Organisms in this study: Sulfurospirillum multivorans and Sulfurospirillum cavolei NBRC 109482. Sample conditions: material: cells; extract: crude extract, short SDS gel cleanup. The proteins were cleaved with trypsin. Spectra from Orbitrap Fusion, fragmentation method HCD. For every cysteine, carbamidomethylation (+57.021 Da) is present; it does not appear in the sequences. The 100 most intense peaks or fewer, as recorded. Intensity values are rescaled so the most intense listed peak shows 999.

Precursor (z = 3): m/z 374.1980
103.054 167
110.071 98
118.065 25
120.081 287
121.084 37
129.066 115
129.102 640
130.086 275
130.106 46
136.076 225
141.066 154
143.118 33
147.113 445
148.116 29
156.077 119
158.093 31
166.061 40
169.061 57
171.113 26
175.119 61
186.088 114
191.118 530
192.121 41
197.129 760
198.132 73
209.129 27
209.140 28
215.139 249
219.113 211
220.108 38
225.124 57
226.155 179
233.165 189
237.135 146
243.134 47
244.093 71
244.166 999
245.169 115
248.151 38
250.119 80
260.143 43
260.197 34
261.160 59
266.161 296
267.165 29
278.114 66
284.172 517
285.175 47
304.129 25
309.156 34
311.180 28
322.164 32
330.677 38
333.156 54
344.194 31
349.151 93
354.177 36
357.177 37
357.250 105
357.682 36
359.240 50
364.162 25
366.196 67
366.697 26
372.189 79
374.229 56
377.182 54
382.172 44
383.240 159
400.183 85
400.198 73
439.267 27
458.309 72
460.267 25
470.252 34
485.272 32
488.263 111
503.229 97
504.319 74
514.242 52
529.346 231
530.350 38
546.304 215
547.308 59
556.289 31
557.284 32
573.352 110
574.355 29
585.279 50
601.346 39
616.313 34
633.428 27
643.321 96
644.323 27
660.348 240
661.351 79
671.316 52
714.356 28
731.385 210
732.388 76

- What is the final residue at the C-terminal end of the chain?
  Lysine, symbol K.

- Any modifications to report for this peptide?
  No, none to report.

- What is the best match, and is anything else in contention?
  ELFANYVHK (0.99)

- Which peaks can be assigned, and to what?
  {"110.07": "H immonium", "120.08": "F immonium", "121.08": "F immonium+i", "129.10": "y1-H2O", "130.09": "y1-NH3", "130.11": "y1-H2O+i", "136.08": "Y immonium", "147.11": "y1", "148.12": "y1+i", "215.14": "a2", "225.12": "b2-H2O", "243.13": "b2", "266.16": "y2-H2O", "267.17": "y2-H2O+i", "284.17": "y2", "285.18": "y2+i", "322.16": "y5-NH3(2+)", "330.68": "y5(2+)", "333.16": "internal FAN", "349.15": "internal ANY", "366.20": "y6(2+)", "366.70": "y6(2+)+i", "372.19": "b3-H2O", "377.18": "internal NYV", "383.24": "y3", "400.20": "internal YVH", "514.24": "internal NYVH", "546.30": "y4", "547.31": "y4+i", "643.32": "y5-NH3", "644.32": "y5-NH3+i", "660.35": "y5", "661.35": "y5+i", "714.36": "y6-NH3", "731.39": "y6", "732.39": "y6+i"}

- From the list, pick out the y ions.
  y1, y2, y3, y4, y5 and y6.